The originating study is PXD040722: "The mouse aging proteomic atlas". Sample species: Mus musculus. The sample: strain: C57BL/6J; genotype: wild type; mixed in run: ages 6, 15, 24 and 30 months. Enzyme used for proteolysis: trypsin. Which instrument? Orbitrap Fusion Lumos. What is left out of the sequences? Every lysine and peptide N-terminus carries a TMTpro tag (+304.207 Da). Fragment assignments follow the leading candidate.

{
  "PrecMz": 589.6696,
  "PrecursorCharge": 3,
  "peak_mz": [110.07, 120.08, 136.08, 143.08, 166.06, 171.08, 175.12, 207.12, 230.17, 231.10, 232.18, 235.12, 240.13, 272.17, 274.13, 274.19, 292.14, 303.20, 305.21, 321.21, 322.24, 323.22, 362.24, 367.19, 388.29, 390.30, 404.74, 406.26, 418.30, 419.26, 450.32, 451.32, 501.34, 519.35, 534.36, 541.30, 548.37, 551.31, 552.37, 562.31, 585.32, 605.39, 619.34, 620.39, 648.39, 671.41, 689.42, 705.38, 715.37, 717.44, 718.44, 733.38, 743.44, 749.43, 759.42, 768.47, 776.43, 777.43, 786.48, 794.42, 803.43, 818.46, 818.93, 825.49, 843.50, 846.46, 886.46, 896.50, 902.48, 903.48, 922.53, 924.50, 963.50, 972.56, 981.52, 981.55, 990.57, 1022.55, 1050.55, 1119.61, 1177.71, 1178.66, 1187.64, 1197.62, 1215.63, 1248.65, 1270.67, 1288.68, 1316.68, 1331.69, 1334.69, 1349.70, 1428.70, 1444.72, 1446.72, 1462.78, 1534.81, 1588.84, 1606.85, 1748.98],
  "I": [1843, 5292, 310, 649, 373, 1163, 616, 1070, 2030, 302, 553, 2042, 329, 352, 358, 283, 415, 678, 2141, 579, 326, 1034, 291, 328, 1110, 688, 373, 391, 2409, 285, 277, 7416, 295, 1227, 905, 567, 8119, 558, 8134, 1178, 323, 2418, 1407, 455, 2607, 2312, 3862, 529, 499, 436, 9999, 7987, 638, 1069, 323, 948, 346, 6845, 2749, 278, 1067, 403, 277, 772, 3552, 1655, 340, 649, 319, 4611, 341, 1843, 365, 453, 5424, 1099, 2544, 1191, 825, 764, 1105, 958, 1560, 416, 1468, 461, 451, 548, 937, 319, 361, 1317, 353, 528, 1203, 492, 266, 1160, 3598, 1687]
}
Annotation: 552.37 y2 | 451.32 y1 | 777.43 b4 | 981.52 b6 | 120.08 imm F | 689.42 y3 | 843.50 y5 | 786.48 y4 | 648.39 b3 | 990.57 y6 | 418.30 b1 | 671.41 y3-H2O | 305.21 whole tag | 235.12 PH internal | 110.07 imm H | 924.50 b5 | 1187.64 a8 | 1215.63 b8 | 1349.70 y9 | 519.35 b2 | 207.12 PH-CO internal | 749.43 a4 | 768.47 y4-H2O | 1316.68 b9 | 534.36 y2-H2O | 825.49 y5-H2O | 1119.61 y7 | 390.30 a1 | 896.50 a5 | 551.31 y7-H2O(2+) | 1288.68 a9 | 1248.65 y8 | 620.39 a3 | 972.56 y6-H2O | 1197.62 b8-H2O | 292.14 GPH internal | 963.50 b6-H2O | 759.42 b4-H2O | 1331.69 y9-H2O | 231.10 TE internal | 501.34 b2-H2O
First choice: LTEEFGPHTK (near certain, 99%)
Chemical formula: C68[13C]14H129N15[15N]4O23; Calculated monoisotopic mass: 1765.9860 Da; Backbone bonds with an ion: 9 of 9; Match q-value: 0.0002; From protein: Nck-associated protein 1-like (Nckap1l, Q8K1X4); Organism: Mus musculus